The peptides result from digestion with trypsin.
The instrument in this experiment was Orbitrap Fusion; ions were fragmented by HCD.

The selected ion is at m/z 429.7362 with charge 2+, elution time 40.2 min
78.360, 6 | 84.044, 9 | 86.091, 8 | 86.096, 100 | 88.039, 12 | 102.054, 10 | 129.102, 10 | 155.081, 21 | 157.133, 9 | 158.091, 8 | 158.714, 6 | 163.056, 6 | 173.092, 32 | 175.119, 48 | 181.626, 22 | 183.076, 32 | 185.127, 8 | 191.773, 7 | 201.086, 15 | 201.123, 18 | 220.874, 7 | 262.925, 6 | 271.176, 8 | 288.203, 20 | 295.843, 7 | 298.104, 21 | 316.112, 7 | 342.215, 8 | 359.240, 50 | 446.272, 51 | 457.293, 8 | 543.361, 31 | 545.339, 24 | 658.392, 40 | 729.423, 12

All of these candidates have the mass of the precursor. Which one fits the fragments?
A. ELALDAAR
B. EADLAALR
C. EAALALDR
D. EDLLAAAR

(B)

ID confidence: 0.99
Marked peaks: 86.096 [imm(L/I)]; 359.240 [y3]; 175.119 [y1]; 658.392 [y6]; 183.076 [b2-18]; 173.092 [a2]; 543.361 [y5]; 298.104 [b3-18]; 288.203 [y2]; 201.086 [b2]; 729.423 [y7]; 88.039 [imm(D)]; 102.054 [a1]; 157.133 [int LA-28]; 84.044 [imm(E-18)]; 271.176 [y2-17]; 185.127 [int LA]; 158.091 [y1-17]; 342.215 [y3-17]; 316.112 [b3]